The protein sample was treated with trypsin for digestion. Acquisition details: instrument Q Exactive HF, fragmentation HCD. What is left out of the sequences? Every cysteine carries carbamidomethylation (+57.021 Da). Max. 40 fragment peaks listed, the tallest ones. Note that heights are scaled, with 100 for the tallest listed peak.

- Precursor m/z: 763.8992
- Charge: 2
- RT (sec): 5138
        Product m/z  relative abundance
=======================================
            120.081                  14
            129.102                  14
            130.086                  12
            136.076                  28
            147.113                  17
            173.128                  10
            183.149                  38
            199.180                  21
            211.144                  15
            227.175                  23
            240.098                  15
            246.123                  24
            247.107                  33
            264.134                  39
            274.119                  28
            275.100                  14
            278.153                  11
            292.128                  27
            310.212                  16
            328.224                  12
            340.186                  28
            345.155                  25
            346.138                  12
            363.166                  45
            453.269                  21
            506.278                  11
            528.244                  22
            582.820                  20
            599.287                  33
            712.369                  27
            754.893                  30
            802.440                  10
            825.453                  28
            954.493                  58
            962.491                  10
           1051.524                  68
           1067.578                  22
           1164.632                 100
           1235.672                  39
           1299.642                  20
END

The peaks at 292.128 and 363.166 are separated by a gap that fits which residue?
Gap 71.038: alanine (A), residue mass 71.037.

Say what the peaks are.
147.113 y1+ | 278.153 y2+ | 528.244 y4+ | 599.287 y5+ | 712.369 y6+ | 825.453 y7+ | 954.493 y8+ | 1067.578 y9+ | 1164.632 y10+ | 582.820 y10++ | 1235.672 y11+ | 292.128 b2+ | 363.166 b3+ | 129.102 y1-H2O+ | 130.086 y1-NH3+ | 274.119 b2-H2O+ | 275.100 b2-NH3+ | 345.155 b3-H2O+ | 346.138 b3-NH3+ | 264.134 a2+ | 754.893 parent-H2O++ | 183.149 PI-CO internal | 199.180 LI-CO internal | 211.144 PI internal | 227.175 LI internal | 340.186 PIE internal | 453.269 PIEL internal | 136.076 immonium Y

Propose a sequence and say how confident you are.
QYAPIELIASYMK (99%)

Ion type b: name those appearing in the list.
b2 and b3.

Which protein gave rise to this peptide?
Putative immunoreactive 43 kDa antigen PG32 (PBR_2501, D8DZE1), residues 289 to 301.

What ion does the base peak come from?
The identity of the m/z 1164.632 peak is y10+: the last 10 residues (PIELIASYMK), charge 1+.